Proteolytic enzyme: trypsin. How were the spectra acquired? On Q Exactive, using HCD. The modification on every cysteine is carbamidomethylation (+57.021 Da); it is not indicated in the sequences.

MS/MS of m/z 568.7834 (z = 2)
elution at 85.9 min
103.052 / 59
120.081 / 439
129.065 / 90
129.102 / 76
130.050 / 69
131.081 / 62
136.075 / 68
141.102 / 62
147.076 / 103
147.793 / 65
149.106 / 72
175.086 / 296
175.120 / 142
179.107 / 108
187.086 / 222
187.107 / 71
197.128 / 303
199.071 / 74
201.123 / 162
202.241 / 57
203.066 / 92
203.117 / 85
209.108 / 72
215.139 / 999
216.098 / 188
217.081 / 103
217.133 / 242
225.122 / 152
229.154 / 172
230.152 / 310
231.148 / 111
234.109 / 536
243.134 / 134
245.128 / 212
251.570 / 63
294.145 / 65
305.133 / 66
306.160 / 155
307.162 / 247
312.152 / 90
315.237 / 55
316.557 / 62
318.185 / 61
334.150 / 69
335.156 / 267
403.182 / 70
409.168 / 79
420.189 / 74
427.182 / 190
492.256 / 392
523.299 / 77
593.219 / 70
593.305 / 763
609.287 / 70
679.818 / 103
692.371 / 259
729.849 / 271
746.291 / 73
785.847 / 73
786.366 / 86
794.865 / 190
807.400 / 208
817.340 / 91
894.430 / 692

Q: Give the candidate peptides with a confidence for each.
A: EISDVTGPYR [confident]

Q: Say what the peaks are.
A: a2 at 215.139, y5 at 593.305, y8 at 894.430, y4 at 492.256, y6 at 692.371, y7 at 807.400, b4-H2O at 427.182, b2-H2O at 225.122, y1 at 175.120, b2 at 243.134, b3-H2O at 312.152, internal SDVT at 403.182, immonium Y at 136.075

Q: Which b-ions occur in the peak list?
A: b2.

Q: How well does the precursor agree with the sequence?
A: +1.1 ppm, based on a calculated m/z of 568.7828.

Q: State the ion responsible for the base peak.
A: m/z 215.139 is due to a2, that is, the first 2 residues (EI), charge 1+, minus CO.